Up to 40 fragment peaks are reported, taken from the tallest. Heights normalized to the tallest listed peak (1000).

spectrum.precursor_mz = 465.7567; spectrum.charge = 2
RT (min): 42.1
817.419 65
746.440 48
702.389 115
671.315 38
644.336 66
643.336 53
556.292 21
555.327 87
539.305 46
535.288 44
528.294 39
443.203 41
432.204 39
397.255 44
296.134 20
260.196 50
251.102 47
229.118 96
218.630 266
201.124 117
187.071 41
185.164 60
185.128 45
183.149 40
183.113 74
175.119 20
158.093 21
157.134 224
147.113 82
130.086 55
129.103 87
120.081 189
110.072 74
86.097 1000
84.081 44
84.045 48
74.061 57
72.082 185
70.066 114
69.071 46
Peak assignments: 86.097 imm. L/I, 120.081 imm. F, 201.124 a(2), 702.389 y(6), 229.118 b(2), 129.103 y(1)-H2O, 555.327 y(5), 147.113 y(1), 110.072 imm. H, 817.419 y(7), 74.061 imm. T, 130.086 y(1)-NH3, 260.196 y(2), 397.255 y(3), 84.081 imm. K-NH3, 443.203 internal-FGTH, 671.315 b(6), 296.134 internal-GTH
Matches:
  IDFGTHIK - almost certain, 99%
Modifications: none
Calculated mass: 929.4971 Da
Explained intensity: 59%
Bonds covered: 6 of 7
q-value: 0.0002
From protein: Methionine aminopeptidase 2 (und, O61540)
Residues: 220-227
Taxon: Drosophila melanogaster
Observed mass: 929.499 Da

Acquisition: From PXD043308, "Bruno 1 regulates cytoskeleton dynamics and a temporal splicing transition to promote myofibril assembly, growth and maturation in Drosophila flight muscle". The sample originates from Drosophila melanogaster. Sample conditions: material: flight muscle. The proteins had been digested by trypsin. Which instrument and fragmentation? Q Exactive HF and HCD.